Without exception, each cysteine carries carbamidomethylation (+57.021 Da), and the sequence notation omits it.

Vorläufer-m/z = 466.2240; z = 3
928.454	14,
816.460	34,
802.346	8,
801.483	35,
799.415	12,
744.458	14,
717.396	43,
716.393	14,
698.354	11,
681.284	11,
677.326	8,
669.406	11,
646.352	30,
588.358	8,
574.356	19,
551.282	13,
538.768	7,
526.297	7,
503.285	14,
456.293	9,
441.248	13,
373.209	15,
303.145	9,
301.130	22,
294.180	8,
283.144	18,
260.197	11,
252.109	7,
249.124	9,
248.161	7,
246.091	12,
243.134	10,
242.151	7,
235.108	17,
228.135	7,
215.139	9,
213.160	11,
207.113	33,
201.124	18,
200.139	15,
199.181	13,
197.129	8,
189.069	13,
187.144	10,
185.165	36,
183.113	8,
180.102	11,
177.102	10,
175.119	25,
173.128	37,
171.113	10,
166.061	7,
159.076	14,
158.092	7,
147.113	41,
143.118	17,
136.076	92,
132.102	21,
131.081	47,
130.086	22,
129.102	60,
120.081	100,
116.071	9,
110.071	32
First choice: SAYFECLHELK
Est. probability: 90%
PTMs: only the fixed ones
Chemical formula: C63H93N15O19S
Intensity explained: 37%
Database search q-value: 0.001
Neutral mass: 1395.650 Da
Peaks accounted for: 147.11 = y1 +K | 260.20 = y2 +L | 526.30 = y4 +HE | 799.42 = y6 +CL | 928.45 = y7 +E | 159.08 = b2 +SA | 129.10 = y1-H2O | 130.09 = y1-NH3 | 131.08 = a2 | 110.07 = immonium H | 120.08 = immonium F | 136.08 = immonium Y

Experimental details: The sample was digested using trypsin. Fragmentation: HCD; instrument: Orbitrap Exploris 480.